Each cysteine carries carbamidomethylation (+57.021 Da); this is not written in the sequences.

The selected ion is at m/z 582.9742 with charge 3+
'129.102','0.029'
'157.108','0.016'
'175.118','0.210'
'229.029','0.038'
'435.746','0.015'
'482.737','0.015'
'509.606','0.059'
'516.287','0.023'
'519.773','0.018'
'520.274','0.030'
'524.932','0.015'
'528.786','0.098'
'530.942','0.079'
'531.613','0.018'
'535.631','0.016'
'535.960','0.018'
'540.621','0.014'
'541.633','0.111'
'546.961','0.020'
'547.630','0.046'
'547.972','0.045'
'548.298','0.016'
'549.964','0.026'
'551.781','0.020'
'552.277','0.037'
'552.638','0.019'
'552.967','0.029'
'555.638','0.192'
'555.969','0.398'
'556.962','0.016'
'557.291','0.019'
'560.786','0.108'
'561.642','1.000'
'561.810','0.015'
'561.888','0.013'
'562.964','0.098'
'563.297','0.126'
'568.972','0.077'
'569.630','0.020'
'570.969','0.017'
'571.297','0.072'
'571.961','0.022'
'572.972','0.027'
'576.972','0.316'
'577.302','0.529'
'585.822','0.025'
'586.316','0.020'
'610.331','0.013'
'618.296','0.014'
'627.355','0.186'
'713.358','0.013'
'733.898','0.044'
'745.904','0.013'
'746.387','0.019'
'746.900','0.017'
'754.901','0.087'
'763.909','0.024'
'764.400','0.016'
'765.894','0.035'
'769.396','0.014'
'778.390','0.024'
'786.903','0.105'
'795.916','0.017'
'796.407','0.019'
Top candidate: KLGGRDSRSGSPM(ox)ARR
Match confidence: 90%
Close rivals: -
Molecular formula: C68H123N29O23S | Calculated monoisotopic mass: 1745.9067 Da | Intensity explained: 55% | Bond coverage: 4 of 15 | Measured neutral mass: 1745.901 Da | Order not fixed by the main ion series: K1-R5, S7-R8, S9-R15
Peak labels: y(1)-H2O+ at 157.11, y(1)+ at 175.12, b(8)++ at 435.75, y(10)-CH4SO++ at 528.79, y(10)-H2O++ at 551.78, y(10)++ at 560.79, parent-CH4SO+++ at 561.64, parent-H2O+++ at 576.97, parent-NH3+++ at 577.30, b(6)-NH3+ at 610.33, y(11)++ at 618.30, b(6)+ at 627.36, b(15)-NH3++ at 778.39, b(15)++ at 786.90

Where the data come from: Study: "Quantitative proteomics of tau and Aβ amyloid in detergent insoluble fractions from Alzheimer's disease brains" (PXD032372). The sample is from Homo sapiens. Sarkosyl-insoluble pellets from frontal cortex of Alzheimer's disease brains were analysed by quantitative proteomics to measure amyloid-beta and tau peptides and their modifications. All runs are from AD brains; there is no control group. Recorded for this sample: material: frontal cortex; clinical group: Alzheimer's disease. Digestion: Lys-N. Acquisition details: instrument Orbitrap Eclipse, fragmentation HCD.